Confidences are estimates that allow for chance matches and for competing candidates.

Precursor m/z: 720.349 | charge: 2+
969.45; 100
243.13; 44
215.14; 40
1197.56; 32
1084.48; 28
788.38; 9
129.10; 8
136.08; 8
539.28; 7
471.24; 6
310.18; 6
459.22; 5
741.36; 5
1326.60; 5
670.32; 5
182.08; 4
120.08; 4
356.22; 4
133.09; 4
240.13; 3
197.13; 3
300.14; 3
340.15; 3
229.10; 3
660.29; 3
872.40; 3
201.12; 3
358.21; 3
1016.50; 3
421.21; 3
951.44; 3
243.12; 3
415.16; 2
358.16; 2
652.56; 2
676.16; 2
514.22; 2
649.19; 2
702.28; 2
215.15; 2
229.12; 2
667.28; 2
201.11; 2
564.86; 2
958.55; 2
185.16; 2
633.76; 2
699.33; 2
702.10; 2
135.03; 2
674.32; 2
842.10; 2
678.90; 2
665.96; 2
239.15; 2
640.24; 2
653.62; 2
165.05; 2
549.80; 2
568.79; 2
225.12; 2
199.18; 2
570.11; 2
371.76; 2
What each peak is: y8 at 969.45; b2 at 243.13; a2 at 215.14; y10 at 1197.56; y9 at 1084.48; Y immonium at 136.08; y4 at 539.28; b4 at 471.24; y2 at 310.18; y6 at 741.36; y11 at 1326.60; y5 at 670.32; y1 at 182.08; b3 at 356.22; internal-PMA at 300.14; internal-ELD-H2O at 340.15; internal-PM at 229.10; internal-PMAMTQ at 660.29; y7 at 872.40; internal-LD-CO at 201.12; internal-TQK at 358.21; y3-NH3 at 421.21; y8-H2O at 951.44; internal-DPMA at 415.16; internal-ELD at 358.16; internal-LD at 229.12; internal-PM-CO at 201.11; b6 at 699.33; b2-H2O at 225.12
Call: LELDPMAMTQKY
Posterior probability: 99%
Mods: none
Explained intensity: 78%
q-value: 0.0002
Species: Homo sapiens
Precursor neutral mass: 1438.683 Da

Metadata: The sample was taken from Homo sapiens. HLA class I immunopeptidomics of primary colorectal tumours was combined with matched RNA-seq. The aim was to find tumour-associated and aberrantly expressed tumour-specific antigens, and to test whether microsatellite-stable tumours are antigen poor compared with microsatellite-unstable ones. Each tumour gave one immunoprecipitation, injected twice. Experimental condition: material: primary tumor tissue (colon); clinical group: colorectal signet ring cell carcinoma; extract: HLA class I peptides (W6/32 immunoprecipitation). Sample preparation did not include digestion with a protease. The data come from Orbitrap Ascend.